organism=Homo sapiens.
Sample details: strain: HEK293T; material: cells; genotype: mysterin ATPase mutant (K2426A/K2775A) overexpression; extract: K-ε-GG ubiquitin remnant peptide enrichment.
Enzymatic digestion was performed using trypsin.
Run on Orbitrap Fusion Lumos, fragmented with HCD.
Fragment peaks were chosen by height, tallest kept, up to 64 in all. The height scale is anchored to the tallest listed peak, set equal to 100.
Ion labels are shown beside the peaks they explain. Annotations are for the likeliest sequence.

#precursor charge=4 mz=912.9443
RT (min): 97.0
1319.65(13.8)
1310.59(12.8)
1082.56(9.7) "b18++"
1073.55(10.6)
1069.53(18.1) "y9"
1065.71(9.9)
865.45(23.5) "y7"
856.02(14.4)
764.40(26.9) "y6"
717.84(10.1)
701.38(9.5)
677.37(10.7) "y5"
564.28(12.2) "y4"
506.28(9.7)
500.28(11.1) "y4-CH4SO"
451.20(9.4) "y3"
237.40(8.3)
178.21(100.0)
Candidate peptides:
1. K[GG]LADQC[Carbamidomethyl]TGLQGFLVFHSFGGGTGSGFTSLLM[Oxidation]ER [0.60]
2. anything else [0.40]
Observed mass: 3647.748 Da